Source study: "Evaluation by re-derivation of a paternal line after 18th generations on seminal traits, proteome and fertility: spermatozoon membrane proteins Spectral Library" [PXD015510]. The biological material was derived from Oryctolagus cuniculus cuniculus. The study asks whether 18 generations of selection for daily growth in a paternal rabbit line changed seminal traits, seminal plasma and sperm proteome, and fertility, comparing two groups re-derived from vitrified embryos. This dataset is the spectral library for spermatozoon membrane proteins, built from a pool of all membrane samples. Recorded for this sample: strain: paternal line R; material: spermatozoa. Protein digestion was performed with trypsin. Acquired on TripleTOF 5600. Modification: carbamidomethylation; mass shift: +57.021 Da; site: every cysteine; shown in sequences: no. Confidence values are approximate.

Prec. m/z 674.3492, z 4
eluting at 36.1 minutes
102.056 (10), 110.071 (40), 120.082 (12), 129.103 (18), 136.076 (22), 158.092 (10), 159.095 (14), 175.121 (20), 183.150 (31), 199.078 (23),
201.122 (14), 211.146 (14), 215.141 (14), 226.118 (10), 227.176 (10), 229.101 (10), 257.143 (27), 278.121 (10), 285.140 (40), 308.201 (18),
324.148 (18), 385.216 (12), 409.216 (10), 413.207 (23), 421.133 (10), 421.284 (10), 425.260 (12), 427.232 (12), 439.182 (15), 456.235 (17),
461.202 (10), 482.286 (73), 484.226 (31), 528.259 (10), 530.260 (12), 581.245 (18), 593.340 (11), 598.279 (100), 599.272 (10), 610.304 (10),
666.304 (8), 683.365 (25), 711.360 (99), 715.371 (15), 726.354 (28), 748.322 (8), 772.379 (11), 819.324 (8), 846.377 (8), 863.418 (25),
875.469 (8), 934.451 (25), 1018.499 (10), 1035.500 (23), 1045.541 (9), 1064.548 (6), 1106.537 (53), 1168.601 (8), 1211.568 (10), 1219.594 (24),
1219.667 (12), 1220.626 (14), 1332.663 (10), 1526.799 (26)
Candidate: HFGAANLIESQPPILATAHEDGHLR - 99%
Theoretical neutral mass: 2693.3674 Da | Precursor mass error: +0.1 ppm | Intensity explained: 69% | Bonds covered: 15 of 24 | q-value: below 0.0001 | Precursor neutral mass: 2693.368 Da | Order not fixed by the main ion series: H1-F2, G3-A5, I8-Q11, P13-I14, E20-D21, H23-L24
Matched peaks:
175.121	y1
425.260	y3
482.286	y4
726.354	y6
863.418	y7
934.451	y8
1035.500	y9
1106.537	y10
1219.594	y11
610.304	y11^2+
715.371	y13^2+
1526.799	y14
285.140	b2
484.226	b5
598.279	b6
711.360	b7
158.092	y1-NH3
846.377	y7-NH3
1168.601	y22-NH3^2+
324.148	b3-H2O
581.245	b6-NH3
257.143	a2
456.235	a5
683.365	a7
183.150	internal-PI-CO
211.146	internal-PI
226.118	internal-QP
227.176	internal-LI
421.284	internal-PPIL
102.056	imm E
110.071	imm H
120.082	imm F